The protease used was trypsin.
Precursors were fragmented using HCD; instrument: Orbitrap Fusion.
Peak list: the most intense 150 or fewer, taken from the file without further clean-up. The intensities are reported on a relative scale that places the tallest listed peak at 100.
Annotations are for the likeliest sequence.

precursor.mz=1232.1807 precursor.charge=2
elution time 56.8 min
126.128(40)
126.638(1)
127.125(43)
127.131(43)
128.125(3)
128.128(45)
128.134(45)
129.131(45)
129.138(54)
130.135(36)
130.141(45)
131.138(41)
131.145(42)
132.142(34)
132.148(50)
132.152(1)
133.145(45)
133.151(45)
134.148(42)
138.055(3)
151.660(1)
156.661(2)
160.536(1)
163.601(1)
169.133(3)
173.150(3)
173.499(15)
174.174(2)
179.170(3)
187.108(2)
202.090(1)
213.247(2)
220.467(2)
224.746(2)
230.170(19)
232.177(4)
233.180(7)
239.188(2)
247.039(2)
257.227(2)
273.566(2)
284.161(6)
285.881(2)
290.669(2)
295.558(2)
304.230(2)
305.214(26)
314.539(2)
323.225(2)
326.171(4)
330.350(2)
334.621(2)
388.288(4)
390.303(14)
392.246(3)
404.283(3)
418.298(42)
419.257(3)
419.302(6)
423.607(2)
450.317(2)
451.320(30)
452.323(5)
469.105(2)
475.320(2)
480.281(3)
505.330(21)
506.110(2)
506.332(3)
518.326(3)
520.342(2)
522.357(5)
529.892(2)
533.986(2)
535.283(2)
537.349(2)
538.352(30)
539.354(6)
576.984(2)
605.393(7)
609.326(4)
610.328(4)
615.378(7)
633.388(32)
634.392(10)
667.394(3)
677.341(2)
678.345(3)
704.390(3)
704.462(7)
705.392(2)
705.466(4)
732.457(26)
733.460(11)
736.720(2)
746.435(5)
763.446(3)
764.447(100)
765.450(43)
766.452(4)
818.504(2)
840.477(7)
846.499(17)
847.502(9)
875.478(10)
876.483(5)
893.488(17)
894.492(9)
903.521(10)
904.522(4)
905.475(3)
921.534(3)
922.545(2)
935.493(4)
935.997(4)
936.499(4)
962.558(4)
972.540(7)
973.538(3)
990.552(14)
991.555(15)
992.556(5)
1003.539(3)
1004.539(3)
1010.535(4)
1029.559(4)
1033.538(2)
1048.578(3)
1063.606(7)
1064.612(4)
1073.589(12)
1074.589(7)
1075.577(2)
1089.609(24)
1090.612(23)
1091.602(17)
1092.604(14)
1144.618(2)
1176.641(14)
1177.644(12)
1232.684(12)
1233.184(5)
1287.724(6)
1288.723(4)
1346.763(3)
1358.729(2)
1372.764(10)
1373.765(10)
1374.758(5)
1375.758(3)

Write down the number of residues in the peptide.
18 residues in total.

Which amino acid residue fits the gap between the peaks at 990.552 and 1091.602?
The residue mass of threonine (T) is 101.048, which matches the gap of 101.050.

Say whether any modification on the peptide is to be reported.
Yes, the peptide bears a TMTpro tag on the N-terminus and a TMTpro tag on K18.

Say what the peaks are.
451.320 → y1 +K(+304.21)
538.352 → y2 +S
667.394 → y3 +E
764.447 → y4 +P
893.488 → y5 +E
1089.609 → y7 +PV
1176.641 → y8 +S
1372.764 → y10 +PV
418.298 → b1 +(+304.21)-L
505.330 → b2 +S
633.388 → b3 +Q
732.457 → b4 +V
846.499 → b5 +N
903.521 → b6 +G
990.552 → b7 +S
1091.602 → b8 +T
1287.724 → b10 +PV
520.342 → y2-H2O
746.435 → y4-H2O
875.478 → y5-H2O
615.378 → b3-H2O
972.540 → b7-H2O
1073.589 → b8-H2O
390.303 → a1
605.393 → a3
704.462 → a4
818.504 → a5
962.558 → a7
1063.606 → a8
187.108 → VS internal
284.161 → PVS internal
326.171 → PVE internal
480.281 → PVSPV internal
609.326 → PVSPVE internal
305.214 → cleaved tag
126.128 → tag reporter
127.125 → tag reporter
127.131 → tag reporter
128.125 → tag reporter
128.128 → tag reporter
128.134 → tag reporter
129.131 → tag reporter
129.138 → tag reporter
130.135 → tag reporter
130.141 → tag reporter
131.138 → tag reporter
131.145 → tag reporter
132.142 → tag reporter
132.148 → tag reporter
132.152 → tag reporter
133.145 → tag reporter
133.151 → tag reporter
134.148 → tag reporter
419.302 → b1 13C
452.323 → y1 13C
506.332 → b2 13C
539.354 → y2 13C
634.392 → b3 13C
705.466 → a4 13C
733.460 → b4 13C
765.450 → y4 13C
766.452 → y4 13C2
847.502 → b5 13C
876.483 → y5-H2O 13C
894.492 → y5 13C
904.522 → b6 13C
973.538 → b7-H2O 13C
991.555 → b7 13C
992.556 → b7 13C2
1064.612 → a8 13C
1074.589 → b8-H2O 13C
1090.612 → y7 13C
1092.604 → b8 13C
1177.644 → y8 13C
1288.723 → b10 13C
1373.765 → y10 13C
1374.758 → y10 13C2
1375.758 → y10 13C3

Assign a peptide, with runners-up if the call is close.
(+304.21)-LSQVNGSTPVSPVEPESK(+304.21) [99%]

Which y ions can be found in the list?
y1, y2, y3, y4, y5, y7, y8 and y10.

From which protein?
Myb-binding protein 1A (Mybbp1a, O35821), residues 1273 to 1290.

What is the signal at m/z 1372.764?
That's y10 at m/z 1372.764, in other words the last 10 residues (PVSPVEPESK), charge 1+.

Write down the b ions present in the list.
b1, b2, b3, b4, b5, b6, b7, b8 and b10.